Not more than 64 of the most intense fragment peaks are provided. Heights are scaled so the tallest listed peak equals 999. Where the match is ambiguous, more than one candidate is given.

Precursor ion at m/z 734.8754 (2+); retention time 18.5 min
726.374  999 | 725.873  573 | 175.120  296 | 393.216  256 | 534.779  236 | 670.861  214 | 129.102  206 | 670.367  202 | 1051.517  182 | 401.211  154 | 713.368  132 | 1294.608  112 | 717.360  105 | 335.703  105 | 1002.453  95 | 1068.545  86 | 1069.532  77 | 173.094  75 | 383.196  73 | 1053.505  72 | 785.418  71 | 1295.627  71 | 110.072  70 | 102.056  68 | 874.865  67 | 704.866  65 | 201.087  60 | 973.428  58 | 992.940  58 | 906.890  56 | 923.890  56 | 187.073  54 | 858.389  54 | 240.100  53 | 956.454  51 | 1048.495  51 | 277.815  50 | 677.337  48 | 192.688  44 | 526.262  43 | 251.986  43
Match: EGLTPADDRLPER (fairly confident, 90%)
Molecular formula: C61H101N19O23 | Calculated monoisotopic mass: 1467.7318 Da | Mass error: +3.0 ppm | Bond coverage: 6 of 12 | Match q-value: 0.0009 | Observed mass: 1467.736 Da
Assignments:
726.374  999 "precursor-NH3 2+" | 725.873  573 "precursor-H2O 2+" | 175.120  296 "y1" | 393.216  256 "y6 2+" | 534.779  236 "b10 2+" | 670.861  214 "?" | 129.102  206 "?" | 670.367  202 "y12 2+" | 1051.517  182 "b10-NH3" | 401.211  154 "b4" | 713.368  132 "?" | 1294.608  112 "b12" | 717.360  105 "?" | 335.703  105 "?" | 1002.453  95 "?" | 1068.545  86 "b10" | 1069.532  77 "?" | 173.094  75 "?" | 383.196  73 "b4-H2O" | 1053.505  72 "?" | 785.418  71 "y6" | 1295.627  71 "?" | 110.072  70 "?" | 102.056  68 "a1" | 874.865  67 "?" | 704.866  65 "?" | 201.087  60 "?" | 973.428  58 "?" | 992.940  58 "?" | 906.890  56 "?" | 923.890  56 "?" | 187.073  54 "b2" | 858.389  54 "?" | 240.100  53 "?" | 956.454  51 "?" | 1048.495  51 "?" | 277.815  50 "?" | 677.337  48 "?" | 192.688  44 "?" | 526.262  43 "b10-NH3 2+" | 251.986  43 "?"

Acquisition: Sample conditions: material: cells; genotype: wild type; treatment: electron donor: methanol; dose: 20 mM; medium: sulfate basal medium with cobalt and vitamin B12; time: mid-exponential phase. Protein cleavage by trypsin. Spectra were acquired by HCD fragmentation; the instrument was Orbitrap Exploris 480.